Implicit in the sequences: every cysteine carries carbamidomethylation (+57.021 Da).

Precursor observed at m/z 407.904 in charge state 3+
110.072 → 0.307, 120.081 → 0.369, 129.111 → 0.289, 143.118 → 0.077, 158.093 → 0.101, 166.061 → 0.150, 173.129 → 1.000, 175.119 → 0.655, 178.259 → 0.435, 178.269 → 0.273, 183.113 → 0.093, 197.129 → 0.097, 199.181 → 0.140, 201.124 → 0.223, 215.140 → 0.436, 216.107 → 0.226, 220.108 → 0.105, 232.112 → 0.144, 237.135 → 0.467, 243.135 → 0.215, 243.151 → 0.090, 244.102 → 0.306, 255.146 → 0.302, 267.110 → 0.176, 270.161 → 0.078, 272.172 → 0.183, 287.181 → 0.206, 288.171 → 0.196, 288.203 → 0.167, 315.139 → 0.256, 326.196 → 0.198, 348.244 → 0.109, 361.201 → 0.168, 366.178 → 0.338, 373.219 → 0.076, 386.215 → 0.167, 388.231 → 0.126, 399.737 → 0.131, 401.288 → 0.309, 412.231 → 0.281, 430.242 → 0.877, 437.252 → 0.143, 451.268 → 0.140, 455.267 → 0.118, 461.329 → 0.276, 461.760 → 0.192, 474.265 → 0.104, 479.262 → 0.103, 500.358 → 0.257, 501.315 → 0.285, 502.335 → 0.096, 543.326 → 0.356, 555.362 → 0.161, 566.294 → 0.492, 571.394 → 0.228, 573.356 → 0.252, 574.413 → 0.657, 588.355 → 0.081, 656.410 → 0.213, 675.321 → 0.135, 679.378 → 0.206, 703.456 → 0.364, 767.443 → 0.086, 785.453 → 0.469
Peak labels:
- y1, 175.119
- y2, 272.172
- y3, 373.219
- y4, 430.242
- y5, 543.326
- y6, 656.410
- y7, 785.453
- y8^2, 461.760
- b2, 201.124
- b4, 437.252
- b5, 566.294
- b6, 679.378
- y1-17, 158.093
- y2-17, 255.146
- y4-18, 412.231
- y7-18, 767.443
- b2-18, 183.113
- a2, 173.129
- internal VHE, 366.178
- internal IVHE, 479.262
- H immonium, 110.072
Best candidate: SIVHEIIGTPR [very high]
Mods: none | Theoretical neutral mass: 1220.6877 Da | Organism: Rhizobium etli

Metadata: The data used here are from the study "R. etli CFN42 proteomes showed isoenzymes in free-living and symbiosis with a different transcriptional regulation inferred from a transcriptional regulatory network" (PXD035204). The sample derives from Rhizobium etli CFN 42. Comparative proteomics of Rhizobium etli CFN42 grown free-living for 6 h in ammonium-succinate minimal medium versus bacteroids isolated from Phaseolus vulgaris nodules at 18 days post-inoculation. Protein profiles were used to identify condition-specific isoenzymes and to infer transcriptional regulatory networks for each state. The sample: strain: CFN42; material: free-living cells; setting: free-living culture; time: 6 h growth; medium: minimal medium with ammonium chloride and succinate. The digesting enzyme was trypsin. How were the spectra acquired? On LTQ, using HCD.